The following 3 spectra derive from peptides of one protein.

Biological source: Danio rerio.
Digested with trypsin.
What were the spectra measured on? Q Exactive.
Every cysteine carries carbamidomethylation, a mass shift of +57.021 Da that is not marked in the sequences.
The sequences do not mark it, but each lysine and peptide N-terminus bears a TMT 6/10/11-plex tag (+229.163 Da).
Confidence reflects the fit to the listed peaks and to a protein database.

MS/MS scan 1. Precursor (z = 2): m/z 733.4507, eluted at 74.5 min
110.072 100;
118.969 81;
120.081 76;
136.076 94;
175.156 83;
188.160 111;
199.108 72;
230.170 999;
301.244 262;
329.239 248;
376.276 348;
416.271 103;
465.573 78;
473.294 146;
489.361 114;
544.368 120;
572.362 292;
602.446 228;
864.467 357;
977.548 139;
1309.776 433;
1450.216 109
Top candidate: VSGVYELLK (near certain)
Explained peaks:
* 136.076 = imm. Y
* 230.170 = whole tag
* 301.244 = a1
* 329.239 = b1
* 376.276 = y1
* 416.271 = b2
* 473.294 = b3
* 489.361 = y2
* 544.368 = a4
* 572.362 = b4
* 602.446 = y3
* 864.467 = b6
* 977.548 = b7

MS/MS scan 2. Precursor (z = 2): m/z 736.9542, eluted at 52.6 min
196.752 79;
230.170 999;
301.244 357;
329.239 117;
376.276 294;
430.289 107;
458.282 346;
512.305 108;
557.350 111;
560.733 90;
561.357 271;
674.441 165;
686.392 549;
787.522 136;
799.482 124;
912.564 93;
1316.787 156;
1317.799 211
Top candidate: VEVELLGQK (near certain)
Explained peaks:
* 230.170 = whole tag
* 301.244 = a1
* 329.239 = b1
* 376.276 = y1
* 430.289 = a2
* 458.282 = b2
* 557.350 = b3
* 561.357 = y3
* 674.441 = y4
* 686.392 = b4
* 787.522 = y5
* 799.482 = b5
* 912.564 = b6

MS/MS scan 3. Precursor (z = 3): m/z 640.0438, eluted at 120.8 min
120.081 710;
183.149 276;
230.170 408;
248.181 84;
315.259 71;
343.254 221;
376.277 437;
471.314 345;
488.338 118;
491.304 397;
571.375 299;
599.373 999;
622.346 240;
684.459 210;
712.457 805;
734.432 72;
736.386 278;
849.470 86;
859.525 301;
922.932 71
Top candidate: IQQLFPLLNMDK (near certain)
Explained peaks:
* 120.081 = imm. F
* 230.170 = whole tag
* 315.259 = a1
* 343.254 = b1
* 376.277 = y1
* 471.314 = b2
* 491.304 = y2
* 571.375 = a3
* 599.373 = b3
* 622.346 = y3
* 684.459 = a4
* 712.457 = b4
* 736.386 = y4
* 849.470 = y5
* 859.525 = b5

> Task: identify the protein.
Dimethylglycine dehydrogenase, mitochondrial (dmgdh, A0AC58IBU5).

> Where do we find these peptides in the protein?
IQQLFPLLNMDK (167-178), VSGVYELLK (469-477), VEVELLGQK (827-835).

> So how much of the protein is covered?
30 of 862 residues; coverage 3%.